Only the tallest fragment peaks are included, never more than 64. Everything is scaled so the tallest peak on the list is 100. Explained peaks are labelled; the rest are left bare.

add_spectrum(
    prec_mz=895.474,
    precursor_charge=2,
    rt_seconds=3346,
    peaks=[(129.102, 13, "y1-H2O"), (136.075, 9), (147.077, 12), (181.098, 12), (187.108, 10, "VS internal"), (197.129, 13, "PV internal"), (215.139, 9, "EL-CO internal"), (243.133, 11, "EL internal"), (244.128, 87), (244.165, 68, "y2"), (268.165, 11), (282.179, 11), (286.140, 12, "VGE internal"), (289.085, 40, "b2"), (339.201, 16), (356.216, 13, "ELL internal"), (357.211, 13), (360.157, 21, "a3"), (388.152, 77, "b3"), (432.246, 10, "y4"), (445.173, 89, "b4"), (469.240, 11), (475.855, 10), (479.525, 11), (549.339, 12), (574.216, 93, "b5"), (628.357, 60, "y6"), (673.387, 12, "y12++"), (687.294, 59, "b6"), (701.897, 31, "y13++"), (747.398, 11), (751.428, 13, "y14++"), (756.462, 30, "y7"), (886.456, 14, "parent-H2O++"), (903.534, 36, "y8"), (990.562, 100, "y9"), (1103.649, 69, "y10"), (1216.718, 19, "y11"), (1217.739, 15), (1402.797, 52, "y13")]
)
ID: [+42.0106]-MDVGELLSFKPVSTPK 0.99
Monoisotopic mass: 1788.9332 Da; Matched intensity: 80%; Bonds covered: 11 of 15; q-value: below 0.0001; Protein: Beta-catenin-like protein 1 (NEZAVI_LOCUS11941, A0A9P0HIS2); Location: 1-16; Organism: Nezara viridula; Precursor neutral mass: 1788.933 Da; Residues whose order the peaks leave open: M1-D2, P11-V12, S13-T14, P15-K16

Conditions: Species: Nezara viridula. Conditions of this sample: material: salivary glands; sex and stage: mature female; extract: soluble protein extract, trypsin digest. Protein cleavage by trypsin. Tandem mass spectra were obtained on Q Exactive Plus.